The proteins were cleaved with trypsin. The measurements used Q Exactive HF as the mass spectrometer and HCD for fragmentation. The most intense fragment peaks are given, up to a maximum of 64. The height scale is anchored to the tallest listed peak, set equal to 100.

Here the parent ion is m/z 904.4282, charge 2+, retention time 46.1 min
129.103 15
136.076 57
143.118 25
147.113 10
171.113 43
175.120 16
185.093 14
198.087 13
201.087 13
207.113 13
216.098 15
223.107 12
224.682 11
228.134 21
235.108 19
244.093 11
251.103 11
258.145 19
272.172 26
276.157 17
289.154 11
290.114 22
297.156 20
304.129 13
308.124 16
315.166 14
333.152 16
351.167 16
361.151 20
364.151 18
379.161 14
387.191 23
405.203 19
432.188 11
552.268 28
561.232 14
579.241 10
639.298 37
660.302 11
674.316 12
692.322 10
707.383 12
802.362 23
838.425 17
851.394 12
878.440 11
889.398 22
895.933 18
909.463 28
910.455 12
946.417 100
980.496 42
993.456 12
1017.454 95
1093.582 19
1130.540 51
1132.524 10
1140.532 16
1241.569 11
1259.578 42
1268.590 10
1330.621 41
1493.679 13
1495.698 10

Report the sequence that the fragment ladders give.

The precursor ion at m/z 904.4282 carries charge 2+, so its neutral mass is 1806.842 Da.

From a start of water plus a proton (19.018), the y ions read from the C-terminal end:
y1 147.113: +128.095 = K
y2 276.157: +129.044 = E
y4 552.268: +276.111 = a mass that would fit E + F
y5 639.298: +87.030 = S
y6 802.362: +163.064 = Y
y7 889.398: +87.036 = S
y8 946.417: +57.019 = G
y9 1017.454: +71.037 = A
y10 1130.540: +113.086 = L/I
y11 1259.578: +129.038 = E
y12 1330.621: +71.043 = A
y13 1493.679: +163.058 = Y
Delta (MH+ - last y): 314.17 = a mass that would fit K + W

b ladder as read from the N-terminus, with a proton (1.007) as the base:
b2 171.113: +170.106 = a mass that would fit A + V, or G + L/I
b3 228.134: +57.021 = G
b4 315.166: +87.032 = S

These singly charged ions give only part of the sequence: <170.106>GSYAELAGSYS<276.111>EK. Any L could be I.

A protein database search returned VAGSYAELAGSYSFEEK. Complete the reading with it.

VA weighs 170.106, for the gap of 170.106.
FE weighs 276.111, for the gap of 276.111.
Total: 1806.831 Da calculated, 1806.842 Da from the precursor.

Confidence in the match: 99%
Peak assignments:
- 129.103: y1-H2O
- 136.076: immonium Y
- 143.118: a2
- 147.113: y1
- 171.113: b2
- 198.087: internal AGS-H2O
- 201.087: internal AE
- 207.113: internal YA-CO
- 216.098: internal AGS
- 223.107: internal SY-CO
- 228.134: b3
- 235.108: internal YA
- 251.103: internal SY
- 258.145: y2-H2O
- 276.157: y2
- 290.114: internal GSY-H2O
- 297.156: b4-H2O
- 308.124: internal GSY
- 315.166: b4
- 364.151: internal YAE
- 379.161: internal AGSY
- 387.191: y3-H2O
- 552.268: y4
- 639.298: y5
- 660.302: b7-H2O
- 802.362: y6
- 889.398: y7
- 946.417: y8
- 1017.454: y9
- 1130.540: y10
- 1241.569: y11-H2O
- 1259.578: y11
- 1330.621: y12
- 1493.679: y13